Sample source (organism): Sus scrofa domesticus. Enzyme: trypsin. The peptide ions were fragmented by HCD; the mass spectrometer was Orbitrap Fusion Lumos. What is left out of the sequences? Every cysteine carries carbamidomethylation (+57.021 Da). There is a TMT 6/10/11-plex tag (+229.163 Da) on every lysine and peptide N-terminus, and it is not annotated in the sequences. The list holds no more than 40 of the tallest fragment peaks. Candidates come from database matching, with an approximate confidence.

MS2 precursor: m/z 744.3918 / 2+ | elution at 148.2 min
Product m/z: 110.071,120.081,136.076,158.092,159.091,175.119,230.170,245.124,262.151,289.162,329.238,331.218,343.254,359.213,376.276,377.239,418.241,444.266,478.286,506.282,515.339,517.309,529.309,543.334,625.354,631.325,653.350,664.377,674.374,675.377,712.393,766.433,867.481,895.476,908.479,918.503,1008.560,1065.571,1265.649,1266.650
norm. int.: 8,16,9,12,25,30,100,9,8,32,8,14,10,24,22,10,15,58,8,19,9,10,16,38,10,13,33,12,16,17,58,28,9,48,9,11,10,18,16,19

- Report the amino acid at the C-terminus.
  Arginine [R].

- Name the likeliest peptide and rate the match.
  * EFFLELTM[+15.9949]GR | 99%

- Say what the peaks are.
  175.12	y(1)
359.21	b(1)
506.28	b(2)
653.35	b(3)
766.43	b(4)
895.48	b(5)
1008.56	b(6)
158.09	y(1)-NH3
529.31	y(5)-CH4SO
918.50	y(8)-CH4SO
1065.57	y(9)-CH4SO
331.22	a(1)
478.29	a(2)
625.35	a(3)
867.48	a(5)
712.39	precursor-CH4SO(2+)
120.08	Imm-F
230.17	intact tag
Looks chimeric with: VDVMQQCDDGWFVGVSR, 3+, precursor 743.02. Ions: y(2) 262.15, y(4) 418.24, b(2) 444.27, y(5) 517.31, b(3) 543.33, y(6) 664.38, b(4) 674.37